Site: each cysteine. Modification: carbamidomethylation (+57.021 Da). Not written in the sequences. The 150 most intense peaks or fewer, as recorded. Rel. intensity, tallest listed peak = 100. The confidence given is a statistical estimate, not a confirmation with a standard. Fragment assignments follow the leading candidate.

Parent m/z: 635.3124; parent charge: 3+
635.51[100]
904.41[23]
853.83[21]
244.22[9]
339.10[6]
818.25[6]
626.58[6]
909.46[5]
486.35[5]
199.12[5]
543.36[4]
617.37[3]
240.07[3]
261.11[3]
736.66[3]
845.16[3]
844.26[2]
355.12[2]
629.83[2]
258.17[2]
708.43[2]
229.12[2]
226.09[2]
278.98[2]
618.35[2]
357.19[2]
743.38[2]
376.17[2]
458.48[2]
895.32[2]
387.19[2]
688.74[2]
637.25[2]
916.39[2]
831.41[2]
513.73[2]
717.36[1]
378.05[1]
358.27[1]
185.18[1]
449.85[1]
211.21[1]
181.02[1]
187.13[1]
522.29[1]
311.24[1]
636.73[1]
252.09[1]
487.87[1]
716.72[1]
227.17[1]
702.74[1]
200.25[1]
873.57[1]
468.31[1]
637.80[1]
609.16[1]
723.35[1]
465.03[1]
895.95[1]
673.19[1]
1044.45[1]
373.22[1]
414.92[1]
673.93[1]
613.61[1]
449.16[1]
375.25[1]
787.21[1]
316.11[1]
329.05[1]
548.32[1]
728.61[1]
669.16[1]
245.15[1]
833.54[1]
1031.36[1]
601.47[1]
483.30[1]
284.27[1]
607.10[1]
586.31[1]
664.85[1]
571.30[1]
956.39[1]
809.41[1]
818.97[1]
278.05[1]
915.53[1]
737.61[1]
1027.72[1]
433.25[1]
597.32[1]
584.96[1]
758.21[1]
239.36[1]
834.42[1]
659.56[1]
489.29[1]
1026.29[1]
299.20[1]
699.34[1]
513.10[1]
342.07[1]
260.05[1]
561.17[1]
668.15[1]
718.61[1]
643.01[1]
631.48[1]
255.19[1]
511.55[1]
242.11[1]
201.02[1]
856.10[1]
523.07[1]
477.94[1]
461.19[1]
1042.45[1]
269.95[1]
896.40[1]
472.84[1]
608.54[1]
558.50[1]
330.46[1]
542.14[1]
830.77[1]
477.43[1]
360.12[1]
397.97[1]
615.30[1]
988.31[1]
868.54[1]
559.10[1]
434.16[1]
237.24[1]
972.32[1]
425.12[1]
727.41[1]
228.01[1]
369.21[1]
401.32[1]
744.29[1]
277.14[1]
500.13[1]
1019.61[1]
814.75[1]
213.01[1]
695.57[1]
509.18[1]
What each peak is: y2 +PK = 244.22, y3 +E = 373.22, y13++ = 736.66, y14++ +Y = 818.25, y15++ +A = 853.83, y16++ +T = 904.41, b2 +PT = 199.12, b4 +AY = 433.25, b8 = 916.39, y2-H2O = 226.09, y3-H2O = 355.12
Potential peptides:
1. PTAYVRPMDGQESVEPK [firm]
Modified residues: none
Chemical formula: C82H130N22O28S
Theoretical neutral mass: 1902.9146 Da
Mass error: +0.4 ppm
Matched intensity: 22%
Bonds covered: 7 of 16
Source protein: AF4/FMR2 family member 4 (Aff4, Q9ESC8)
Residues: 248-264
Taxon: Mus musculus
Precursor neutral mass: 1902.915 Da
Order taken from the database: V5-M8, D9-V14, P16-K17

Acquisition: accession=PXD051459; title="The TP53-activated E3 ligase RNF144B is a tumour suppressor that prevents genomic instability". Taxon: Mus musculus. The sample: material: oncogene-expressing (E1A, HRas G12V) mouse embryonic fibroblasts; genotype: control shRNA (Renilla); medium: DMEM with 10% FBS. Peptides were produced with trypsin as the protease. For these measurements the instrument was Orbitrap Eclipse and fragmentation was done by HCD. Fragment masses are of low resolution, good to about 0.5 m/z.